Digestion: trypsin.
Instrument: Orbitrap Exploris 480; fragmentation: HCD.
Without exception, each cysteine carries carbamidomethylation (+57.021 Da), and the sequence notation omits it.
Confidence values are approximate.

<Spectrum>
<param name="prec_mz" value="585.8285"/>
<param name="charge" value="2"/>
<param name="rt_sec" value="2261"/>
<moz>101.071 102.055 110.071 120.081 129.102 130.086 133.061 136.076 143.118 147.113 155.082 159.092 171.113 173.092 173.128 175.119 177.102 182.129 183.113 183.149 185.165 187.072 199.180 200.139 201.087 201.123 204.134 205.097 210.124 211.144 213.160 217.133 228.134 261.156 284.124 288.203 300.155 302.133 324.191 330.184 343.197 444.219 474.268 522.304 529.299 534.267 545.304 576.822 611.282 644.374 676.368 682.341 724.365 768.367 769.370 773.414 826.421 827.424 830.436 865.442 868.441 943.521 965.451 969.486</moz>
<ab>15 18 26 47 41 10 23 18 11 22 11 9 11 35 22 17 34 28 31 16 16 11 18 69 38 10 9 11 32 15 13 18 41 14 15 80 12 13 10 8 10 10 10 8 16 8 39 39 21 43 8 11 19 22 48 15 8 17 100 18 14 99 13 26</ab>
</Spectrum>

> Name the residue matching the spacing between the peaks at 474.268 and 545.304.
That is a gap of 71.036, so it matches alanine (A) (residue mass 71.037).

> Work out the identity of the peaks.
175.119 [y1], 288.203 [y2], 474.268 [y4], 545.304 [y5], 644.374 [y6], 773.414 [y7], 830.436 [y8], 943.521 [y9], 228.134 [b2], 210.124 [b2-H2O], 324.191 [b3-NH3], 865.442 [b9-H2O], 101.071 [a1], 200.139 [a2], 576.822 [parent-H2O++], 143.118 [internal-IG-CO], 171.113 [internal-IG], 185.165 [internal-VI-CO], 187.072 [internal-GQ[Deamidated]], 213.160 [internal-VI], 300.155 [internal-IGQ[Deamidated]]

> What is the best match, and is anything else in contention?
QVIGQ[Deamidated]VAADLR, probability 0.99

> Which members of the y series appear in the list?
y1, y2, y4, y5, y6, y7, y8 and y9.